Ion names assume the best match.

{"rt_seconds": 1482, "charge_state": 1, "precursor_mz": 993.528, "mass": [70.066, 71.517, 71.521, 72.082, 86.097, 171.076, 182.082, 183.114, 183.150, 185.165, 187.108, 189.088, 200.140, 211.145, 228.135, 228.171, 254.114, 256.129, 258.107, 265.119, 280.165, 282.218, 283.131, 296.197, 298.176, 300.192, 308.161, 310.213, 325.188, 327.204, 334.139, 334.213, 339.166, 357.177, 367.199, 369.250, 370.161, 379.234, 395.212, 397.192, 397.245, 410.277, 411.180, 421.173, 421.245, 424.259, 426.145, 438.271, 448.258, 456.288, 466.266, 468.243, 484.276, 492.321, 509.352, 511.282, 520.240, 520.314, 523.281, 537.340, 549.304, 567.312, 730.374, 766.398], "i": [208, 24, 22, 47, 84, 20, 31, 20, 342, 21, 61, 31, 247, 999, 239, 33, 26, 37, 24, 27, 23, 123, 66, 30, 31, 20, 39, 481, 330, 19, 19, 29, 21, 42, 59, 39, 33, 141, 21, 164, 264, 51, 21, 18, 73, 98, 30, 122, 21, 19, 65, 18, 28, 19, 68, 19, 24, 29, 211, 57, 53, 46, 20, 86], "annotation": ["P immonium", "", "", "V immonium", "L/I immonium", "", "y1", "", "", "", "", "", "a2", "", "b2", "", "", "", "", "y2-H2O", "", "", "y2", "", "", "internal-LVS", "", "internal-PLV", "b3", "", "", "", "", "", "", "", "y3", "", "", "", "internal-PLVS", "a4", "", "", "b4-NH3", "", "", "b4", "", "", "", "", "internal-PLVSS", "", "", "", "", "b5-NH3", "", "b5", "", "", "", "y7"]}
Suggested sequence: NLPLVSSTY (very high)
Elemental formula: C45H72N10O15; Calculated monoisotopic mass: 992.5179 Da; Backbone bonds with an ion: 7 of 8; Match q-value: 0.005; Protein match: Perilipin-2 (PLIN2, Q99541); Protein positions: 18-26; Taxon: Homo sapiens; Neutral mass: 992.521 Da

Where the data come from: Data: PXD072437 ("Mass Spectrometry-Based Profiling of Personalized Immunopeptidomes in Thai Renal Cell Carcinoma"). Source species: Homo sapiens. Experimental condition: material: kidney tumour tissue; clinical group: renal cell carcinoma; extract: HLA class I immunopeptides (W6/32 immunoprecipitation); fraction: 4. The peptides under study were measured in the absence of a protease digestion step. Instrument used: Q Exactive HF.